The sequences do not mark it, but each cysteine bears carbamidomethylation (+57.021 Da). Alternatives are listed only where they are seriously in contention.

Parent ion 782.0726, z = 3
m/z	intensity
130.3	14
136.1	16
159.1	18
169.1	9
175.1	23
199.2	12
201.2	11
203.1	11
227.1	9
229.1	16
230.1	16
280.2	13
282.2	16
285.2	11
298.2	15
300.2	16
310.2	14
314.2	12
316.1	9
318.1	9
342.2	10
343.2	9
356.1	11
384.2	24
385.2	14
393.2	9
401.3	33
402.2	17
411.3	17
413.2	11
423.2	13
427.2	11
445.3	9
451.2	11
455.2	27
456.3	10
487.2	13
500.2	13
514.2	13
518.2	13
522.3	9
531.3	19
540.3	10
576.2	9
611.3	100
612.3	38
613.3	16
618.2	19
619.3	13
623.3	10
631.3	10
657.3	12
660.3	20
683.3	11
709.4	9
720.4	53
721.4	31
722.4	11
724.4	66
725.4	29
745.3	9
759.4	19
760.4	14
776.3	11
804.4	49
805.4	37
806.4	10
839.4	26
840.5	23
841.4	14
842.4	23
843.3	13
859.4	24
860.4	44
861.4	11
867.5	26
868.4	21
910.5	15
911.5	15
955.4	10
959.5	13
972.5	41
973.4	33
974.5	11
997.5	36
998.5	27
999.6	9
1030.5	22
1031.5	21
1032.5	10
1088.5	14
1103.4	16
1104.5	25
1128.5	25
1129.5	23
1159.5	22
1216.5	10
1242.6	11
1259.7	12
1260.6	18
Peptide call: TTDAEINNLITQYFPTVIYK
Est. probability: 99%
Close rivals: none
PTMs: none
Chemical formula: C108H166N24O34
Calculated monoisotopic mass: 2343.1998 Da
Precursor mass error: -1.6 ppm
Matched intensity: 22%
Bond coverage: 15 of 19
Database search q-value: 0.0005
Protein: Spermatogenesis-associated protein 20-like TRX domain-containing protein (Tery_0863, Q117Q5)
Species: Trichodesmium erythraeum
Precursor neutral mass: 2343.196 Da
Peak annotations:
- imm. Y, 136.1
- a2, 175.1
- b2, 203.1
- y2, 310.2
- b3, 318.1
- y3, 423.2
- b5-H2O, 500.2
- b5, 518.2
- y4, 522.3
- y5, 623.3
- b6, 631.3
- y6, 720.4
- y6 M+1, 721.4
- b7, 745.3
- parent-H2O+++, 776.3
- b8-NH3, 842.4
- b8-NH3 M+1, 843.3
- b8, 859.4
- y7, 867.5
- b9-NH3, 955.4
- b9, 972.5
- y8, 1030.5
- y10, 1259.7

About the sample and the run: Species sampled: Trichodesmium erythraeum IMS101. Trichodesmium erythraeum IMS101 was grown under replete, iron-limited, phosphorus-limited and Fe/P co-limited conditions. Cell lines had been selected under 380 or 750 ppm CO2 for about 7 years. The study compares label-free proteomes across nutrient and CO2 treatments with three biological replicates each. The sample: strain: IMS101. Enzyme used for proteolysis: trypsin. Instrument: Orbitrap Fusion. MS2 resolution: low (0.5 m/z tolerance).